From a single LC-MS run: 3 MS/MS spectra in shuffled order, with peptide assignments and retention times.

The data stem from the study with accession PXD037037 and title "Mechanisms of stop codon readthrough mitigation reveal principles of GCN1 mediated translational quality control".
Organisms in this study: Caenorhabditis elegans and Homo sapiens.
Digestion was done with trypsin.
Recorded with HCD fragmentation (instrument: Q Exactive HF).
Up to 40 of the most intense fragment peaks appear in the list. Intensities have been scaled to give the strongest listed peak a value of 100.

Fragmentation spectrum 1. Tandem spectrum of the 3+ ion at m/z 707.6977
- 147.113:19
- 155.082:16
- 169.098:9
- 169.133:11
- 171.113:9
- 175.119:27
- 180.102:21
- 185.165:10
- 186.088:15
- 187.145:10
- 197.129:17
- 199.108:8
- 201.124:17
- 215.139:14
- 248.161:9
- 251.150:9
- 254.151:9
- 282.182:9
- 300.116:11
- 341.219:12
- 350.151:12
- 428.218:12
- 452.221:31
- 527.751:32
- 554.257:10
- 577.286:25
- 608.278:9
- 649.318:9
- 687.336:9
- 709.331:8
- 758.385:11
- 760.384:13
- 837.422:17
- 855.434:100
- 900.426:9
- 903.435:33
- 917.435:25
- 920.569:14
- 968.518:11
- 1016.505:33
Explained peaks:
ion	m/z
y1+ +K	147.113
y2+ +T	248.161
y7+	687.336
y8+ +A	758.385
y9+ +P	855.434
y9++	428.218
y10+ +I	968.518
b2+ +VP	197.129
b3+ +G	254.151
b9+	917.435
b10+ +V	1016.505
b11++ +H	577.286
y9-H2O+	837.422
a2+	169.133
int. PG	155.082
int. PA	169.098
int. GI	171.113
int. HI	251.150
int. IPA	282.182
int. PGINGD	554.257
Possible peptides:
- VPGINGDTYVHIPAGTGSHTK	98%
Eluted at 85.4 min

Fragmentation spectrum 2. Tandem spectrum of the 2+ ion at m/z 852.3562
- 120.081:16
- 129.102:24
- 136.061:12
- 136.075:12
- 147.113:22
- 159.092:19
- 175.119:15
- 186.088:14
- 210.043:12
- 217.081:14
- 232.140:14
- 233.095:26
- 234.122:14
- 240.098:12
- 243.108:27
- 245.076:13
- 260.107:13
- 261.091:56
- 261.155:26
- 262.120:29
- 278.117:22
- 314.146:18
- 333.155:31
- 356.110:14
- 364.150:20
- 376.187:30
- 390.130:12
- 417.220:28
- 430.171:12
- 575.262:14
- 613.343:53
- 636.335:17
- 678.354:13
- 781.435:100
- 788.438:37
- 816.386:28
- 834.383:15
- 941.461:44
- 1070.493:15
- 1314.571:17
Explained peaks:
ion	m/z
y1+ +R	175.119
y2+ +G	232.140
y4+ +GQ	417.220
y6+ +PV	613.343
y8+ +PA	781.435
y9+ +C(+57.02)	941.461
y10+ +E	1070.493
y12+ +DE	1314.571
b2+ +ME	261.091
b3+ +E	390.130
a2+	233.095
int. GQ	186.088
int. ED-CO	217.081
int. GQG	243.108
int. ED	245.076
Possible peptides:
- MEEDEEC(+57.02)PAPVGQGR	99%
Eluted at 46.7 min

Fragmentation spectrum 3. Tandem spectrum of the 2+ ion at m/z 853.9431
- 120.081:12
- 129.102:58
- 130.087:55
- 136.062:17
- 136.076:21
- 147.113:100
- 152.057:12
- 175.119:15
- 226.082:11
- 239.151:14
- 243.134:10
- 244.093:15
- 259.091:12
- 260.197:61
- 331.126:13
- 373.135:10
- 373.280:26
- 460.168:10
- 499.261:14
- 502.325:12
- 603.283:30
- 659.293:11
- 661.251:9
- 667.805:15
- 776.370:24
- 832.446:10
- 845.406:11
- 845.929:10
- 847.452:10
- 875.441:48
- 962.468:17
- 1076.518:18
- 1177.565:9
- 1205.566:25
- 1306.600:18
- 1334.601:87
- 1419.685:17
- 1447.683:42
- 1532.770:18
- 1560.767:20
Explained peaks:
ion	m/z
y1+ +K	147.113
y2+ +L	260.197
y3+ +L	373.280
y4+ +E	502.325
y7+ +SNE	832.446
b4+	499.261
b7+ +GGY	776.370
b8+ +V	875.441
b9+ +S	962.468
b10+ +N	1076.518
b11+ +E	1205.566
b11++	603.283
b12+ +E	1334.601
b12++	667.805
b13+ +L	1447.683
b14+ +L	1560.767
y1-H2O+	129.102
y1-NH3+	130.087
b2-NH3+	239.151
b12-NH3++	659.293
a11+	1177.565
a12+	1306.600
a13+	1419.685
a14+	1532.770
int. NE-H2O	226.082
int. EL	243.134
int. NE	244.093
int. EE	259.091
int. SNE	331.126
int. NEE	373.135
int. SNEE	460.168
imm. Y	136.076
Possible peptides:
- VRNEGGYVSNEELLK	99%
Eluted at 65.3 min